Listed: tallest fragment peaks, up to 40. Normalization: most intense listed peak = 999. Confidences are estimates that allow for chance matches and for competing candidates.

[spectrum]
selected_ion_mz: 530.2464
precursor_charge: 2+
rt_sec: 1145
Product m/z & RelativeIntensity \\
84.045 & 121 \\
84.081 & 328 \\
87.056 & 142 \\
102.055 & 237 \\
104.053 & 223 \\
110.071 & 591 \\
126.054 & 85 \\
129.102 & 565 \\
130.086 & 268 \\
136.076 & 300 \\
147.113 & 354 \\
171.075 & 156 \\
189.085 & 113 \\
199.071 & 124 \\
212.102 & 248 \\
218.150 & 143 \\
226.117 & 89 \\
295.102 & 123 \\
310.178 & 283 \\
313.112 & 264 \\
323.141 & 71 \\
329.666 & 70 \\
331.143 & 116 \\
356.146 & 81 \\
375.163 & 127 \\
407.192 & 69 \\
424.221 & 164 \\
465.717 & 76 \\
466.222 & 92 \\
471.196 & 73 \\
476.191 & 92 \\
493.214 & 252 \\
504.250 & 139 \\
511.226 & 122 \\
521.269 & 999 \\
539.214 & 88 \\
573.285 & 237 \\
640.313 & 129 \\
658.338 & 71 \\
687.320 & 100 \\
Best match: ESNAHPNYK [very strong]
PTMs: none
Chemical formula: C45H66N14O16
Intensity explained: 74%
From protein: Probable nitronate monooxygenase (fabK, A0A0H2ZNM6)
Residues whose order the peaks leave open: S2-A4
Identified fragments:
| m/z | ion |
|---|---|
| 147.113 | y1 |
| 310.178 | y2 |
| 424.221 | y3 |
| 521.269 | y4 |
| 658.338 | y5 |
| 329.666 | y5 2+ |
| 465.717 | y8 2+ |
| 539.214 | b5 |
| 129.102 | y1-H2O |
| 130.086 | y1-NH3 |
| 407.192 | y3-NH3 |
| 504.250 | y4-NH3 |
| 199.071 | b2-H2O |
| 313.112 | b3-H2O |
| 102.055 | a1 |
| 189.085 | a2 |
| 511.226 | a5 |
| 212.102 | int PN |
| 375.163 | int PNY |
| 84.045 | E-H2O immonium |
| 84.081 | K-NH3 immonium |
| 87.056 | N immonium |
| 110.071 | H immonium |
| 136.076 | Y immonium |

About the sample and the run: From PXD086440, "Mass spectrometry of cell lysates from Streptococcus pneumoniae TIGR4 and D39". The study's record names Streptococcus pneumoniae TIGR4 and Streptococcus pneumoniae D39. Sample conditions: strain: D39; genotype: wild type; material: cell lysate; extract: size-exclusion fractions 4-5, >10 kDa, SDS-PAGE band. The proteins had been digested by trypsin. How were the spectra acquired? On Q Exactive HF, using HCD.